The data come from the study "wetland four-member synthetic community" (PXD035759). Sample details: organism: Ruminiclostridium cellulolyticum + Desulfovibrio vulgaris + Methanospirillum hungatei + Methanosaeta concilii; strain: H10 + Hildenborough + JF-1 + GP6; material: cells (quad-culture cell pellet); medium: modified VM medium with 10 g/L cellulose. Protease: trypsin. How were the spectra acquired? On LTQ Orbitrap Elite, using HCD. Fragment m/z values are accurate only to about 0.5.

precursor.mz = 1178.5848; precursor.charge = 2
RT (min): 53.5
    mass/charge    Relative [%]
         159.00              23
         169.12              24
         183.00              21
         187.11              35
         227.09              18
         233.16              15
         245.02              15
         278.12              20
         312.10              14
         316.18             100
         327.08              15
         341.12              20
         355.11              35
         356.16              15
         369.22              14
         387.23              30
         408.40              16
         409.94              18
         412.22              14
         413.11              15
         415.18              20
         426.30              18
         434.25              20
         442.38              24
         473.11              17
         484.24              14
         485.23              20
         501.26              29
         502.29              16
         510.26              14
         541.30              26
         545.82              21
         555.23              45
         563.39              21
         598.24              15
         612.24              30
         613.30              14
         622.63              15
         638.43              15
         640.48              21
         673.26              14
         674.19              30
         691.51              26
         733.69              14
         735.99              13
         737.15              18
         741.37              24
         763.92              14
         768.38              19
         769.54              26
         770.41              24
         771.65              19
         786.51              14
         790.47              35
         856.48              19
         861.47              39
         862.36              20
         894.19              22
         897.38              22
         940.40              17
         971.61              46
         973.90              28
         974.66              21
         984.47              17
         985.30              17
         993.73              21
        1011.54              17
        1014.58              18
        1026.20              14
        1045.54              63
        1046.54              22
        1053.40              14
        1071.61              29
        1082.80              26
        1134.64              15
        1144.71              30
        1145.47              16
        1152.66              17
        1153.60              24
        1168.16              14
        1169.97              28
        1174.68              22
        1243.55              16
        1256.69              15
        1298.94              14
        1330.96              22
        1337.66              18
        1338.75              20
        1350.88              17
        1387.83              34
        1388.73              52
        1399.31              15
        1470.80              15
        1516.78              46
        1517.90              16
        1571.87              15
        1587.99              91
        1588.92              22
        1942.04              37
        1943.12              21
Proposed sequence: ADEVPAWAEGWVALAVQEGVMK 99%
Modified residues: none
Molecular formula: C107H162N26O32S
Precursor error: -0.8 ppm
Matched intensity: 38%
Cleavages seen: 14 of 21
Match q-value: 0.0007
Source protein: SLH domain-containing protein (Ccel_3398, B8I1Q1)
Protein positions: 95-116
Organism: Ruminiclostridium cellulolyticum
Measured neutral mass: 2355.155 Da
Peptide ends: one end was not made by the enzyme
Marked peaks: [(169.12, "b2-H2O"), (187.11, "b2"), (278.12, "y2"), (316.18, "b3"), (387.23, "a4"), (415.18, "b4"), (434.25, "y4"), (484.24, "a5"), (563.39, "y5"), (691.51, "y6"), (741.37, "a7"), (769.54, "b7"), (790.47, "y7"), (861.47, "y8"), (862.36, "y8 iso1"), (971.61, "y18 2+"), (1045.54, "y10"), (1046.54, "y10 iso1"), (1144.71, "y11"), (1387.83, "y13"), (1516.78, "y14"), (1517.90, "y14 iso1"), (1587.99, "y15"), (1588.92, "y15 iso1"), (1942.04, "y18"), (1943.12, "y18 iso1")]